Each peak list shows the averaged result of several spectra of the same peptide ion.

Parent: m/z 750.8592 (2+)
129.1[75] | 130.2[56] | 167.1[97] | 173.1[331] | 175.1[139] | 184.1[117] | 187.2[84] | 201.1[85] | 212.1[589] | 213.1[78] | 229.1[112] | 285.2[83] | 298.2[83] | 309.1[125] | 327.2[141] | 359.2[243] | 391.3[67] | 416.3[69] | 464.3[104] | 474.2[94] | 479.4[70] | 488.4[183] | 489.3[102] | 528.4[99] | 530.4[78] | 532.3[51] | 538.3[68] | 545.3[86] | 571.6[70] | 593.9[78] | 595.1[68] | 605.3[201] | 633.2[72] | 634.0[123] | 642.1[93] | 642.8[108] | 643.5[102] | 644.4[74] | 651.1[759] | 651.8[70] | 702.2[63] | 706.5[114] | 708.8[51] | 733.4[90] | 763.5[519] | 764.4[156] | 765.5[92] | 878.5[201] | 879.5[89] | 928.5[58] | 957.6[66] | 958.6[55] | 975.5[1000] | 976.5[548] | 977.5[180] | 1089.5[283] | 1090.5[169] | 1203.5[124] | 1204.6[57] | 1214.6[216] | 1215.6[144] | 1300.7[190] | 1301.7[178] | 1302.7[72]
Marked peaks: y1+ +R = 175.1, y3+ +LA = 359.2, y4+ +D = 474.2, y6+ +TM = 706.5, y7+ +G = 763.5, y8+ +D = 878.5, y9+ +P = 975.5, y9++ = 488.4, y10+ +N = 1089.5, y10++ = 545.3, y11+ +N = 1203.5, y12+ +P = 1300.7, y12++ = 651.1, b2+ +TV = 201.1, b3+ +P = 298.2, y2-NH3+ = 229.1, y9-H2O+ = 957.6, y9-H2O++ = 479.4, b2-NH3+ = 184.1, a2+ = 173.1, y5+ or b6-H2O+ = 605.3, y7+ isotope = 764.4, y9+ isotope = 976.5, y10+ isotope = 1090.5, y11+ isotope = 1204.6, y12+ isotope = 1301.7
Match: TVPNNPDGTMDLAR
P(correct): 0.99
PTMs: none; Calculated monoisotopic mass: 1499.7038 Da; Explained intensity: 61%; Backbone bonds with an ion: 10 of 13; Order not fixed by the main ion series: T1-V2, T9-M10, L12-A13

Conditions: The sample is from Zea mays. The peptide ions were fragmented by HCD. Low-resolution MS/MS; allow 0.5 m/z on fragment masses.